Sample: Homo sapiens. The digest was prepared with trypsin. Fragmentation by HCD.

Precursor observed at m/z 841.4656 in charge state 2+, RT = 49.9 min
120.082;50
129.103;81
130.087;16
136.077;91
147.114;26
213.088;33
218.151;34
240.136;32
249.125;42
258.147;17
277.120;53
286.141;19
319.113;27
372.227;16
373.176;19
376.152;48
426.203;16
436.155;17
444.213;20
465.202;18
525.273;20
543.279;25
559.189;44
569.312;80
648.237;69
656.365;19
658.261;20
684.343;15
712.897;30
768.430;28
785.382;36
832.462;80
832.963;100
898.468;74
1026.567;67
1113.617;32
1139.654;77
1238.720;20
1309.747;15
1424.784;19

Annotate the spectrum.
imm. F at 120.082; y(1)-H2O at 129.103; y(1)-NH3 at 130.087; y(1) at 147.114; y(2) at 218.151; b(2)-H2O at 240.136; b(2) at 258.147; int(DAV) at 286.141; b(3) at 373.176; b(4)-H2O at 426.203; b(4) at 444.213; b(5)-H2O at 525.273; b(5) at 543.279; y(5) at 569.312; b(6) at 656.365; y(6) at 684.343; y(13)^2 at 712.897; y(14)-NH3^2 at 768.430; y(7) at 785.382; precursor-H2O^2 at 832.462; precursor-H2O^2 13C at 832.963; y(8) at 898.468; y(9) at 1026.567; b(10) at 1113.617; y(10) at 1139.654; y(11) at 1238.720; y(12) at 1309.747; y(13) at 1424.784

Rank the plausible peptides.
* EKDAVLKLTDFGFAK, almost certain, 99%

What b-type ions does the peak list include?
b2, b3, b4, b5, b6 and b10.

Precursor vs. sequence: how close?
By calculation the m/z is 841.4616, which means an error of +4.7 ppm.

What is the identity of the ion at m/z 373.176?
m/z 373.176 is due to b(3), that is, the first 3 residues (EKD), charge 1+.

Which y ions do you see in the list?
y1, y2, y5, y6, y7, y8, y9, y10, y11, y12 and y13.